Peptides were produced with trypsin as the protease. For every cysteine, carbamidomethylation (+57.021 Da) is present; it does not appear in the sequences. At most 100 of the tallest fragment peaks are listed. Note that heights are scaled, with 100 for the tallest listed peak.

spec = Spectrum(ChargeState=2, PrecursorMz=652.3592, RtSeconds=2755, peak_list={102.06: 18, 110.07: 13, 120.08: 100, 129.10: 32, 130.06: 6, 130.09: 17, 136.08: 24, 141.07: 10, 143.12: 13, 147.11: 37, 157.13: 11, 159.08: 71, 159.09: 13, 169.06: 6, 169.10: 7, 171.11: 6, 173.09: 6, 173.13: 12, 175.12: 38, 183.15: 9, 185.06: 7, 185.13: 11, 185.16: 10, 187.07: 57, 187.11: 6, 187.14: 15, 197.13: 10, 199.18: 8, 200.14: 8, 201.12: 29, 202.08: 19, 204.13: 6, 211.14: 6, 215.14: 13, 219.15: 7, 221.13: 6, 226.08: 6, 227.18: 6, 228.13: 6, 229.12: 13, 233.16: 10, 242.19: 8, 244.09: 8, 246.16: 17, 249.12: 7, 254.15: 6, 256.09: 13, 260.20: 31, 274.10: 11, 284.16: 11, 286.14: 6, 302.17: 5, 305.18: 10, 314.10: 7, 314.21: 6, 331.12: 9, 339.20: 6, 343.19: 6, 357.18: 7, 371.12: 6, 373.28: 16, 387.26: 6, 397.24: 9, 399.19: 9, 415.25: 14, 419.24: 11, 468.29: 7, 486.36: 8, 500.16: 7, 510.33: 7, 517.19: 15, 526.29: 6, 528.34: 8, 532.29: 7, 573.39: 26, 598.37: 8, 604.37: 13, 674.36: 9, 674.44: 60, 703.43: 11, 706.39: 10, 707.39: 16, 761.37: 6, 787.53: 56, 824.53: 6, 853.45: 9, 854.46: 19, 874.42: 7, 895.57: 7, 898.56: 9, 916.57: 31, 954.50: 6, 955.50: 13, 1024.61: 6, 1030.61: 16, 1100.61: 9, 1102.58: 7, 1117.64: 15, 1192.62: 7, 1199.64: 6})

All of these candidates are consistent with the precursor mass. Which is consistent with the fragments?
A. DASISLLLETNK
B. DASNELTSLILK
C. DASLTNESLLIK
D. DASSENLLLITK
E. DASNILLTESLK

The answer is B. Tally of matched b and y ions: 5 for A, 13 for B, 9 for C, 5 for D and 7 for E.

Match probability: 99%
Peak identities:
  102.06 Imm-E
  129.10 y1-H2O
  130.09 y1-NH3
  147.11 y1
  159.08 a2
  169.06 b2-H2O
  187.07 b2
  242.19 y2-H2O
  256.09 b3-H2O
  260.20 y2
  274.10 b3
  284.16 internal LTS-H2O
  302.17 internal LTS
  314.21 internal SLI
  331.12 internal SNE
  357.18 internal NEL
  371.12 b4-NH3
  373.28 y3
  415.25 internal LTSL
  486.36 y4
  500.16 b5-NH3
  517.19 b5
  573.39 y5
  674.44 y6
  787.53 y7
  898.56 y8-H2O
  916.57 y8
  1030.61 y9
  1100.61 y10-NH3
  1117.64 y10